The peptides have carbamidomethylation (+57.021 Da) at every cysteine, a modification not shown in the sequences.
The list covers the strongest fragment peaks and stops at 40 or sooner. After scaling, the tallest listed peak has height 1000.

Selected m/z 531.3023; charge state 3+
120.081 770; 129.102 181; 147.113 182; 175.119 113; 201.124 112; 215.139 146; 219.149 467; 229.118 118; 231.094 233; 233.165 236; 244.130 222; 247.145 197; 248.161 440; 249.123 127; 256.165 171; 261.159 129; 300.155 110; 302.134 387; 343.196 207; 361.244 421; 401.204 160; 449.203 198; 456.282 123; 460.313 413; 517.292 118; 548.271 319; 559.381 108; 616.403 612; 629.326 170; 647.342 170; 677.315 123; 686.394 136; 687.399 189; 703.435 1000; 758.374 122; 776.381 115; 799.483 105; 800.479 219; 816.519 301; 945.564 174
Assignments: immonium F (120.08), y1-H2O+ (129.10), y1+ (147.11), int(LS) (201.12), int(LT) (215.14), a2+ (219.15), int(VE) (229.12), int(SGV) (244.13), b2+ (247.15), y2+ (248.16), int(FT) (249.12), int(GVV) (256.17), int(EAV) (300.16), int(TEA) (302.13), int(SGVV) (343.20), y3+ (361.24), int(TEAV) (401.20), int(FTEA) (449.20), y4+ (460.31), b5+ (548.27), y5+ (559.38), y6+ (616.40), b6-H2O+ (629.33), b6+ (647.34), y7+ (703.44), b7-H2O+ (758.37), b7+ (776.38), y8+ (816.52), y9+ (945.56)
Ranking: {"VFTEAVELSGVVLTK": 0.99}
Mods: none | Mass error: -1.1 ppm | Explained intensity: 82% | Bonds covered: 11 of 14 | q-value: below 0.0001 | Protein match: Signal recognition particle receptor FtsY (ftsY, Q0RDN9) | Residues: 358-372 | Precursor neutral mass: 1590.885 Da | Order taken from the database: V1-F2, T3-A5

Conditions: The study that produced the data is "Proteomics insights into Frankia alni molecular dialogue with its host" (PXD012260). This one is from Frankia alni ACN14a. Sample conditions: strain: ACN14a. Proteins were proteolysed with trypsin. Measured on Q Exactive.